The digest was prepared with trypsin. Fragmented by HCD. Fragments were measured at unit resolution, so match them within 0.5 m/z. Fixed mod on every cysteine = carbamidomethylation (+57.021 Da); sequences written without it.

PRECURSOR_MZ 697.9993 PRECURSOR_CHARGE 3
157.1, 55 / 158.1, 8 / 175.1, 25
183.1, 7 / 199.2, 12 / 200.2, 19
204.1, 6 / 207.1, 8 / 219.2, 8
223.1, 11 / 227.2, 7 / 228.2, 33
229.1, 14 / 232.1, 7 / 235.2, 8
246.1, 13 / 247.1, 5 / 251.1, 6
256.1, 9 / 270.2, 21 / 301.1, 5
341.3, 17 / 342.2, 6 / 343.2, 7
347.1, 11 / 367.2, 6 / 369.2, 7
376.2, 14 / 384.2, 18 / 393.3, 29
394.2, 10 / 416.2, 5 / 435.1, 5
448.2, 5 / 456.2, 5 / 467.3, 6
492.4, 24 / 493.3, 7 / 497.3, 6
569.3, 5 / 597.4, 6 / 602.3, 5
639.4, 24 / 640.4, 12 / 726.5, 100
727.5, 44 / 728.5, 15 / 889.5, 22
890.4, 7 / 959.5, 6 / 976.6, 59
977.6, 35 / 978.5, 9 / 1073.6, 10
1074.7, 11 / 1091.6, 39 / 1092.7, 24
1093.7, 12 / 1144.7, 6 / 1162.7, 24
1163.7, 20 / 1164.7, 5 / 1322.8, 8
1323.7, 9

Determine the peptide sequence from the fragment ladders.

The precursor ion at m/z 697.9993 carries charge 3+, so its neutral mass is 2090.976 Da.

Reading from the C-terminal end, the y series starts at water plus a proton (19.018):
y1 175.1: +156.1 = R
y2 246.1: +71.0 = A
y3 393.3: +147.2 = F
y4 492.4: +99.1 = V
y5 639.4: +147.0 = F
y6 726.5: +87.1 = S
y7 889.5: +163.0 = Y
y8 976.6: +87.1 = S
y9 1091.6: +115.0 = D
y10 1162.7: +71.1 = A
y11 1322.8: +160.1 = C(+57.02)
The last y ion falls 769.2 short of MH+, which corresponds to an unassigned stretch

The b series is read from the N-terminus and starts from a proton (1.007):
b 157.1: +156.1 = a gap, perhaps R, or G + V
b 270.2: +113.1 = L/I
b 384.2: +114.0 = N
b 497.3: +113.1 = L/I

Between the cleavages of b 497.3 and y 1322.8, by the precursor mass: 272.9 = a gap, perhaps C(+57.02) + L/I, or S + W

What the steps support is {156.1}LNL{272.9}CADSYSFVFAR; they leave the rest open. Any L could be I.

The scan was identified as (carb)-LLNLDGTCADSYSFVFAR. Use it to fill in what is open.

Gap 156.1 -> (carb)-L (156.090)
Gap 272.9 -> DGT (273.096)
Total: 2090.973 Da calculated, 2090.976 Da from the precursor.

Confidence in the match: 0.85
Identified fragments:
b1: 157.1
y1: 175.1
y2-H2O: 228.2
y2: 246.1
b2: 270.2
b3-NH3: 367.2
y3-NH3: 376.2
b3: 384.2
y3: 393.3
y3 iso1: 394.2
y4: 492.4
y4 iso1: 493.3
b4: 497.3
b11^2+: 602.3
y5: 639.4
y5 iso1: 640.4
y6: 726.5
y7: 889.5
y7 iso1: 890.4
y8: 976.6
y8 iso1: 977.6
y9-H2O: 1073.6
y9: 1091.6
y9 iso1: 1092.7
y10-H2O: 1144.7
y10: 1162.7
y10 iso1: 1163.7
y11: 1322.8